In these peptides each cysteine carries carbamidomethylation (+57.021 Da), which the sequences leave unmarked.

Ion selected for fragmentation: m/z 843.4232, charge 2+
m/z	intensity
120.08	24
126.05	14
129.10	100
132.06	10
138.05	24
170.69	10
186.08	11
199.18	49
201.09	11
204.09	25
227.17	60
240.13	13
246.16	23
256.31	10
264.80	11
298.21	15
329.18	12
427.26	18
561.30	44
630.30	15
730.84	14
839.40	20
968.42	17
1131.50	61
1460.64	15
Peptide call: LLAEKYEYDVSEAR
ID confidence: 0.99
Mods: none; Theoretical neutral mass: 1684.8308 Da; Intensity explained: 55%; Bond coverage: 8 of 13; Protein match: Tr-type G domain-containing protein (TRIADDRAFT_37398, B3RSP1); Position in protein: 604-617
Matched peaks: 199.18 (a2+), 201.09 (AE internal), 227.17 (b2+), 246.16 (y2+), 298.21 (b3+), 329.18 (AEK internal), 427.26 (b4+), 561.30 (y5+), 630.30 (y10++), 839.40 (y7+), 968.42 (y8+), 1131.50 (y9+)

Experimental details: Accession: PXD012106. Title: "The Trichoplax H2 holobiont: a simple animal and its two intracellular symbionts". Organism: Trichoplax sp. H2. Sample conditions: material: whole animals. Proteins were subjected to digestion with trypsin. Fragment spectra were generated by HCD and measured on Q Exactive.